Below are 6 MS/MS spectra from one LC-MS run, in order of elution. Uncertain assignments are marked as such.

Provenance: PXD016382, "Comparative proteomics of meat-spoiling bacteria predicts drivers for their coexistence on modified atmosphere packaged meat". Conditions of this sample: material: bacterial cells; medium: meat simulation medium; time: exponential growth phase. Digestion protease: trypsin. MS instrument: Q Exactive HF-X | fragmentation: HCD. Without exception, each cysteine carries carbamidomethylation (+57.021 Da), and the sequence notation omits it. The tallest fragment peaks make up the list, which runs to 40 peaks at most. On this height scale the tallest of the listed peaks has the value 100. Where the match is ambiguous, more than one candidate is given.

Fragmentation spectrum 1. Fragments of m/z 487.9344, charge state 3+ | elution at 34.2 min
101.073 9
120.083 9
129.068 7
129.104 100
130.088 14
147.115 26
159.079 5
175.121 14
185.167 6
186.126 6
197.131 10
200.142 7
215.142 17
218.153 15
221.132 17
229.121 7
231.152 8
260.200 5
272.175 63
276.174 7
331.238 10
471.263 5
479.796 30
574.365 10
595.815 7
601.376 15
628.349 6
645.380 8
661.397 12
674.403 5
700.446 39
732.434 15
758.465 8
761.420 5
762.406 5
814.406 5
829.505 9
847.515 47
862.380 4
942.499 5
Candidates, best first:
1. KGEQGLKAENMQK isolated at M+1 - 0.30
2. TGIVENAVM(ox)AELAK - 0.10
The evidence is split between these peptides.
Interpreted peaks, taking the likeliest candidate: y1-NH3 at 130.088 | y1 at 147.115 | b2 at 186.126 | b9++ at 471.263

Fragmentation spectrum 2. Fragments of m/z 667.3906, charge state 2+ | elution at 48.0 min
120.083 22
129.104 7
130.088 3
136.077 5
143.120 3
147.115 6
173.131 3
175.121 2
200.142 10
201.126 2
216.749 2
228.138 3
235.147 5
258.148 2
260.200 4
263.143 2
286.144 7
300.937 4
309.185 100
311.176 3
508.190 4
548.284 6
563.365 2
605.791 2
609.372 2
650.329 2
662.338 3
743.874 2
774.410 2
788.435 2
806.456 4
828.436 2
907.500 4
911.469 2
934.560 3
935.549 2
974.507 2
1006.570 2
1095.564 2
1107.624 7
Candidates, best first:
1. DGLIKQDGFVLK isolated at M+1 - 0.99
Cleavages seen: 7 of 11
Interpreted peaks: immonium F at 120.083 | y1-H2O at 129.104 | y1-NH3 at 130.088 | y1 at 147.115 | a3 at 258.148 | y2 at 260.200 | b3 at 286.144 | y5 at 563.365 | y11++ at 609.372 | y7-H2O at 788.435 | y7 at 806.456 | b9 at 974.507

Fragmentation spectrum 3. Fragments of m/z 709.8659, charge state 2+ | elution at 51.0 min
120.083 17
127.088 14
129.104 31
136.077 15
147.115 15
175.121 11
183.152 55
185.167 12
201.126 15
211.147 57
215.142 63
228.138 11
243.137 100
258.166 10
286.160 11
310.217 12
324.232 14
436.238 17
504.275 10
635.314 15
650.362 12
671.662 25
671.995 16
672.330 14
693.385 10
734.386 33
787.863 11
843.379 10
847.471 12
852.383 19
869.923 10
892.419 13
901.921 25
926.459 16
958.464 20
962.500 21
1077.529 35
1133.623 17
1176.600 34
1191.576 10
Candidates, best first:
1. IEVDN(deam)IVMEEVK - 0.99
Cleavages seen: 8 of 11
Interpreted peaks: y1-H2O at 129.104 | y1 at 147.115 | a2 at 215.142 | b2 at 243.137 | y4 at 504.275 | y5 at 635.314 | y6 at 734.386 | y7 at 847.471 | y8 at 962.500 | y9 at 1077.529 | y10 at 1176.600

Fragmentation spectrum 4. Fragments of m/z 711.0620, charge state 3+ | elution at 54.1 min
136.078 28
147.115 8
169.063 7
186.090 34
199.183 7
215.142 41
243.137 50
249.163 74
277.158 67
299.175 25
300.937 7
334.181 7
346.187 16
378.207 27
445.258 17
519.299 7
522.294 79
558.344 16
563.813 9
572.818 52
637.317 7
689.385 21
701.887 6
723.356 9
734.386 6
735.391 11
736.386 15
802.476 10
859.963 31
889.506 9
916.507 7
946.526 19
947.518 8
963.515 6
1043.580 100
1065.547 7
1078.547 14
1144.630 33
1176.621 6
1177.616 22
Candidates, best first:
1. GQIIPLSEVKDEAFASGALGK isolated at M+1 - 0.60
Interpreted peaks: y1 at 147.115 | b2-NH3 at 169.063 | b2 at 186.090 | b3 at 299.175 | y17++ at 859.963 | y18++ at 916.507

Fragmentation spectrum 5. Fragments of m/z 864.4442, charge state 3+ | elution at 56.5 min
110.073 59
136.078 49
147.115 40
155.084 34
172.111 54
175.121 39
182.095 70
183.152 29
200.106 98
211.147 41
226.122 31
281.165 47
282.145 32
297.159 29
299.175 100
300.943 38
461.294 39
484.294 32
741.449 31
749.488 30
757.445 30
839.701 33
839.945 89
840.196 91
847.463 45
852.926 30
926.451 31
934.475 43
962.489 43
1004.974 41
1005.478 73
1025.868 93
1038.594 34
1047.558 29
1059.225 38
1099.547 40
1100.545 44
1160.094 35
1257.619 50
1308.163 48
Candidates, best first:
1. RQQVLDSNDSSALELAYNYYLK isolated at M+1 - 0.40
Interpreted peaks: immonium Y at 136.078 | y1 at 147.115 | y7 at 934.475 | y8 at 1047.558

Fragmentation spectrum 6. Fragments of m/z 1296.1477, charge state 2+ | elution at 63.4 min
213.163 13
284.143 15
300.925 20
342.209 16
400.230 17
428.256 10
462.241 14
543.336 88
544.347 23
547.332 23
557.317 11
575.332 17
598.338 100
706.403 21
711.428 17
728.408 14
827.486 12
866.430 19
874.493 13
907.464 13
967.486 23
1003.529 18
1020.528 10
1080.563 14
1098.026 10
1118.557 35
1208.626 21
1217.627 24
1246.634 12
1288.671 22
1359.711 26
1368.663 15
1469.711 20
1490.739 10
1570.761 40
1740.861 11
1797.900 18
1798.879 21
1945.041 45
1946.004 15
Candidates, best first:
1. FGVTGLSMGGITTCGALTCYPWIK isolated at M+1 - 0.99
Cleavages seen: 13 of 23
Interpreted peaks: b5 at 462.241 | y4 at 543.336 | a6 at 547.332 | b6-H2O at 557.317 | b6 at 575.332 | y5 at 706.403 | y6 at 866.430 | y7 at 967.486 | b11 at 1020.528 | y8 at 1080.563 | y10 at 1208.626 | y11 at 1368.663 | y12 at 1469.711 | y13 at 1570.761 | y15 at 1740.861 | y16 at 1797.900